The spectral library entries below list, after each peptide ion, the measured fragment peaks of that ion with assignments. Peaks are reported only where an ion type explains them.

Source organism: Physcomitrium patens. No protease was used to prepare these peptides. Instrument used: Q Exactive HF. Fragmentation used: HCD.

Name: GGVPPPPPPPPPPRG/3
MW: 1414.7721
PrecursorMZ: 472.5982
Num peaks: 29
167.1179 6 internal PP-CO
186.1236 3 a3
195.1128 30 internal PP
214.1185 15 b3
262.1531 7 y5^2
292.1657 30 internal PPP
310.6795 19 y6^2
311.1727 3 b4
359.2056 26 y7^2
389.2184 75 internal PPPP
407.7321 27 y8^2
409.2202 4 y4-NH3
426.2461 27 y4
456.2585 30 y9^2
486.2712 20 internal PPPPP
504.7852 33 y10^2
506.2760 8 y5-NH3
523.2988 90 y5
553.3113 20 y11^2
583.3241 7 internal PPPPPP
601.8378 8 y12^2
602.3347 12 b7
603.3272 7 y6-NH3
620.3513 100 y6
699.3779 4 b8
717.4038 41 y7
814.4559 25 y8
911.5087 14 y9
1008.5607 13 y10
Estimated probability: 0.99

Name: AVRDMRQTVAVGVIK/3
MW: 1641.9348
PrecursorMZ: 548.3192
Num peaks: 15
143.1176 3 a2
147.1126 24 y1
242.1860 3 y2-H2O
260.1968 13 y2
416.2871 3 y4
442.2411 31 b4
542.6475 4 precursor-NH3^3
564.8018 5 b10^2
586.3904 4 y6
601.3580 42 y11^2
614.3372 3 b11^2
642.8459 61 b12^2
692.3802 100 b13^2
728.4069 5 y13-NH3^2
748.9219 49 b14^2
Estimated probability: 0.99